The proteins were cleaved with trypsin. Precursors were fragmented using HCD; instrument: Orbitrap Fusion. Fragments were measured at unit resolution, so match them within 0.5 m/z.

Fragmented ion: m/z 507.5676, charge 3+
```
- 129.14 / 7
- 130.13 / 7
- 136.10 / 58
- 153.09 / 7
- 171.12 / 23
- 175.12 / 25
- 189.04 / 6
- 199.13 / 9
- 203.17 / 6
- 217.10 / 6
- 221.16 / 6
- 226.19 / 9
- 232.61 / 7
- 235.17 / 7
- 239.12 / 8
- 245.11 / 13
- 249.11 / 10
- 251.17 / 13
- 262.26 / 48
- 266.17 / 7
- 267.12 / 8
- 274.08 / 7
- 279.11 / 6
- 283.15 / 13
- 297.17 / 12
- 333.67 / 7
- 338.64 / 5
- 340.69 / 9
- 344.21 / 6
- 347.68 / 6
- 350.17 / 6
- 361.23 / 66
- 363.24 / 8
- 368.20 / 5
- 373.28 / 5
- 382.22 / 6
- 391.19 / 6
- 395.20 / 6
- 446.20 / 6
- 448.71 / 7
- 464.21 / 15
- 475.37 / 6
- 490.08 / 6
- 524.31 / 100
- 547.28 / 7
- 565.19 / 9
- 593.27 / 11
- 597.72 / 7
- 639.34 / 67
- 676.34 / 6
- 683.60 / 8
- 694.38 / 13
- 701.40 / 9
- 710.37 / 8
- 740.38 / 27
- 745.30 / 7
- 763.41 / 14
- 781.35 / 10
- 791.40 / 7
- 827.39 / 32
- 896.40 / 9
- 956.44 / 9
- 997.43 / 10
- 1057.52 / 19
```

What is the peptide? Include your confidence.
TPQHTESTDYVSR
Conf.: almost certain, 99%

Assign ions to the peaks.
Imm-Y (136.10); a2 (171.12); y1 (175.12); b2 (199.13); b4 2+ (232.61); y2-NH3 (245.11); y2 (262.26); b5 2+ (283.15); b6-H2O 2+ (338.64); y3-NH3 (344.21); b6 2+ (347.68); y3 (361.23); b7-H2O 2+ (382.22); b7 2+ (391.19); b4-H2O (446.20); b4 (464.21); y4 (524.31); b5-H2O (547.28); b5 (565.19); y10 2+ (597.72); y5 (639.34); b6-H2O (676.34); b6 (694.38); y12-H2O 2+ (701.40); y12 2+ (710.37); y6 (740.38); b7 (781.35); y7 (827.39); y8 (956.44); b9 (997.43); y9 (1057.52)